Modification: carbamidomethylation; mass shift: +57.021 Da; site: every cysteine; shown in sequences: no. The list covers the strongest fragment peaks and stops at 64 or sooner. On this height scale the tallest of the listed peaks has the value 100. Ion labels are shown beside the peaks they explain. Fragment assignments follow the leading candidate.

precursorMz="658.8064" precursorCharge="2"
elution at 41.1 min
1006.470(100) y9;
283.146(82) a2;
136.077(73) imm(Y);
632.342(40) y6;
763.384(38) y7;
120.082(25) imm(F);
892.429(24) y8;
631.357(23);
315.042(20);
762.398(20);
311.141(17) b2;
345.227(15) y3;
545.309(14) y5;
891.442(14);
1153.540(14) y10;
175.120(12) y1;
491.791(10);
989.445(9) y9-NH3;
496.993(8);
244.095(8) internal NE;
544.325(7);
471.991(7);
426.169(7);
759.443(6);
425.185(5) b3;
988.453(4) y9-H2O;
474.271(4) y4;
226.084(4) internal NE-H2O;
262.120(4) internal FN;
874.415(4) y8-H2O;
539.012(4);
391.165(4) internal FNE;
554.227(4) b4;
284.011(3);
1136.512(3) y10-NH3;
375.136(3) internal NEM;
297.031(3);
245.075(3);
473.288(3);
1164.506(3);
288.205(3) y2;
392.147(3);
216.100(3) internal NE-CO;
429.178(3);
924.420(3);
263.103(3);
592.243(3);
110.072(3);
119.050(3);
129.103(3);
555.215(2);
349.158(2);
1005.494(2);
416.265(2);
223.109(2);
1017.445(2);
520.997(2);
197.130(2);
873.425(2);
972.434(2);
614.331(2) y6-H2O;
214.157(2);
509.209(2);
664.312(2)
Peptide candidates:
- YFNEMSAQ(+0.98)GLR | 85%
- YFN(+0.98)EMSAQGLR | 10%
PTMs: deamidation on Q8 | Formula: C57H85N15O19S | Calculated monoisotopic mass: 1315.5867 Da | Precursor mass error: +8.8 ppm | Cleavages seen: 10 of 10 | Protein: Coiled-coil domain-containing protein 6 (CCDC6, Q16204) | Protein positions: 336-346 | Order not shown by the fragments: none

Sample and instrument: Sample source (organism): Homo sapiens. Proteins were subjected to digestion with trypsin. The experiment used HCD for fragmentation.